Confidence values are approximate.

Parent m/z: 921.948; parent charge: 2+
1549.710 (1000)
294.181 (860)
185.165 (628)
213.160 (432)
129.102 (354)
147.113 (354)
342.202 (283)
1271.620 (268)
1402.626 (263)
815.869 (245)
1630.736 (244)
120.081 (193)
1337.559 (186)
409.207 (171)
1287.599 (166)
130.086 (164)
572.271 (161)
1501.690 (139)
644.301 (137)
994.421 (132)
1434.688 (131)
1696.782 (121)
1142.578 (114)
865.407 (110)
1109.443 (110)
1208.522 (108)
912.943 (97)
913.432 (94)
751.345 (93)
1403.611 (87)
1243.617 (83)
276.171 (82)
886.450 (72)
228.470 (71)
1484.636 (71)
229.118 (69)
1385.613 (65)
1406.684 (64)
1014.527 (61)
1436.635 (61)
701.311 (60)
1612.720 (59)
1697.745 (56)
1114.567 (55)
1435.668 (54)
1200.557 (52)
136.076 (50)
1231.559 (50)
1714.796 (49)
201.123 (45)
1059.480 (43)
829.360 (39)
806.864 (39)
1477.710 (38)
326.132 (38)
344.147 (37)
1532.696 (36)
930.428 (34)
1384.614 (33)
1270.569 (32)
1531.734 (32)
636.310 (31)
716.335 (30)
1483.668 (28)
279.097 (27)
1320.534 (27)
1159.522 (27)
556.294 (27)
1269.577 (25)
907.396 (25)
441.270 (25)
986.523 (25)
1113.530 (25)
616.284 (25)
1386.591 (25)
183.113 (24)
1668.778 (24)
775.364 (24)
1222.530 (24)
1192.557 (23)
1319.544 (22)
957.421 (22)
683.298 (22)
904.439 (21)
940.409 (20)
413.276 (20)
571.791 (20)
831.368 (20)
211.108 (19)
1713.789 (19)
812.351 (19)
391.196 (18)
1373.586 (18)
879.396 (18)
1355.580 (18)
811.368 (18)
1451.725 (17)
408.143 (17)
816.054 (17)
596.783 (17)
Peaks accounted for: y1 at 147.11; y2 at 294.18; y3 at 409.21; y4 at 572.27; y5 at 701.31; y6 at 829.36; y7 at 957.42; y8 at 1113.53; y9 at 1200.56; y10 at 1287.60; y10(2+) at 644.30; y11 at 1402.63; y12 at 1501.69; y12(2+) at 751.35; y13 at 1630.74; y13(2+) at 815.87; y14(2+) at 865.41; b2 at 213.16; b3 at 342.20; b4 at 441.27; b5 at 556.29; b8 at 886.45; b9 at 1014.53; b10 at 1142.58; b10(2+) at 571.79; b11 at 1271.62; b11(2+) at 636.31; b12 at 1434.69; b13 at 1549.71; b13(2+) at 775.36; b14 at 1696.78; y1-H2O at 129.10; y1-NH3 at 130.09; y2-H2O at 276.17; y3-H2O at 391.20; y5-H2O at 683.30; y6-H2O at 811.37; y6-NH3 at 812.35; y7-NH3 at 940.41; y10-H2O at 1269.58; y10-NH3 at 1270.57; y11-H2O at 1384.61; y11-NH3 at 1385.61; y12-H2O at 1483.67; y13-H2O at 1612.72; y13-H2O(2+) at 806.86; b13-NH3 at 1532.70; a2 at 185.17; a4 at 413.28; a9 at 986.52; a12 at 1406.68; a14 at 1668.78; p-H2O(2+) at 912.94; p-NH3(2+) at 913.43; int(VE-CO) at 201.12; int(VE-H2O) at 211.11; int(VE) at 229.12; int(YD) at 279.10; int(EVD-H2O) at 326.13; int(EVD) at 344.15; immonium F at 120.08; immonium Y at 136.08
Sequence: LVEVDSSRQQEYDFK
ID confidence: near certain
Explained intensity: 82%
Bonds covered: 14 of 14
Species: Homo sapiens
Order not shown by the fragments: none

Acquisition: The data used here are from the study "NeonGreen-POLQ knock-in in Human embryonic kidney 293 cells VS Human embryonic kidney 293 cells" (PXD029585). In terms of species, the sample is from Homo sapiens. Conditions of this sample: strain: HEK-293T; material: nuclear extract; extract: mNeonGreen-Trap immunoprecipitation. The peptides come from proteins digested with trypsin. Fragmentation was carried out by HCD, with Orbitrap Exploris 480 as the instrument.